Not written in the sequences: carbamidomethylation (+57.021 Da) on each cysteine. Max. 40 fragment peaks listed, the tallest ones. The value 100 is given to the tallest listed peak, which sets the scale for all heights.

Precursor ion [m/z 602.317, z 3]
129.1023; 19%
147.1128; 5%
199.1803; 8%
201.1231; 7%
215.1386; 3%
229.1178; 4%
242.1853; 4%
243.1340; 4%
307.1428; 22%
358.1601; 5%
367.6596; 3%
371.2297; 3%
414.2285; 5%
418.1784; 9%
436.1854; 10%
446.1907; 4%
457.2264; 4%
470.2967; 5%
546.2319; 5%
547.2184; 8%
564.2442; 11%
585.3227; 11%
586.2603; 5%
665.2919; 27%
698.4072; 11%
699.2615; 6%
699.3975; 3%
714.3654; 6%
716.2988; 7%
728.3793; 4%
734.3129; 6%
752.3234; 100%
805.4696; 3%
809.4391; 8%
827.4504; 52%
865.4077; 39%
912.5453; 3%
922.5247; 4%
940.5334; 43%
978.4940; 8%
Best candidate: LKEVDLEIISTQECK - very strong
Modifications: only the fixed ones
Molecular formula: C77H133N19O28S
Intensity explained: 92%
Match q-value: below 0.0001
Protein's organism: Nezara viridula
Precursor neutral mass: 1803.929 Da
Order not fixed by the main ion series: L1-K2
Peak assignments: 752.3234 [y6], 827.4504 [b7], 940.5334 [b8], 865.4077 [y7], 665.2919 [y5], 307.1428 [y2], 129.1023 [y1-H2O], 564.2442 [y4], 698.4072 [b6], 585.3227 [b5], 436.1854 [y3], 418.1784 [y3-H2O], 547.2184 [y4-NH3], 978.4940 [y8], 809.4391 [b7-H2O], 201.1231 [int(IS)], 734.3129 [y6-H2O], 414.2285 [b7^2+], 147.1128 [y1], 470.2967 [b4], 546.2319 [y4-H2O], 358.1601 [int(DLE)], 242.1853 [b2], 243.1340 [int(LE)], 922.5247 [b8-H2O], 229.1178 [int(EV)], 457.2264 [int(EVDL)], 446.1907 [int(STQE)], 371.2297 [b3], 367.6596 [y6-H2O^2+], 912.5453 [a8], 215.1386 [int(LE-CO)]

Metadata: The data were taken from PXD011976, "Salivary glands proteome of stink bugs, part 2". Sample species: Nezara viridula. Protease used: trypsin. These spectra were measured on Q Exactive Plus.